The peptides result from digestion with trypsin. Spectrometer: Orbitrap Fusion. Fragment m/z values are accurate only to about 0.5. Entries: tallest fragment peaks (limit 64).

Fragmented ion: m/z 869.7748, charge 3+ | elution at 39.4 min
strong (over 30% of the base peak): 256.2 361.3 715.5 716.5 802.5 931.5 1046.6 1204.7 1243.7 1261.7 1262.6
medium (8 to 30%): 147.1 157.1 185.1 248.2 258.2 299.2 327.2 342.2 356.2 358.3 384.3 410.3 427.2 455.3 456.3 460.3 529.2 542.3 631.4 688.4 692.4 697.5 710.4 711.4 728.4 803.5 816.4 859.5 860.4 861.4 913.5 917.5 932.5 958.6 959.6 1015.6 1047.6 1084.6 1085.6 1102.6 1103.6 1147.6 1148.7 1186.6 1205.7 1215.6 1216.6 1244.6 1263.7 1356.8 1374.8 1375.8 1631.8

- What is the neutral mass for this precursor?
  Using (m/z − 1.00728) × 3, the mass is 2606.303 Da.

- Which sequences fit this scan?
  ALAAGASSVMVGSMLGGTDESPGTVLTK
Confidence in the match: 0.99
Other candidates: nothing close

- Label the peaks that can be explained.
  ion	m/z
y1+	147.1
a2+	157.1
b2+	185.1
y2+	248.2
b3+	256.2
b4+	327.2
a5+	356.2
y7++	358.3
y3+	361.3
b5+	384.3
b6+	455.3
y4+	460.3
b7+	542.3
y13++	631.4
y7-H2O+	697.5
b9-H2O+	710.4
b9-H2O+ iso1	711.4
y7+	715.5
y7+ iso1	716.5
b9+	728.4
y8+	802.5
y8+ iso1	803.5
y17-H2O++	816.4
b10+	859.5
b10+ iso1	860.4
y9-H2O+	913.5
y9+	931.5
y9+ iso1	932.5
b11+	958.6
b11+ iso1	959.6
b12+	1015.6
y10+	1046.6
y10+ iso1	1047.6
b13-H2O+	1084.6
b13-H2O+ iso1	1085.6
b13+	1102.6
b13+ iso1	1103.6
y11+	1147.6
y11+ iso1	1148.7
y12-H2O+	1186.6
y12+	1204.7
y12+ iso1	1205.7
b14-H2O+	1215.6
b14-H2O+ iso1	1216.6
y13+	1261.7
y13+ iso1	1262.6
y14-H2O+	1356.8
y14+	1374.8
y17-H2O+	1631.8

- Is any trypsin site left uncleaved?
  Zero.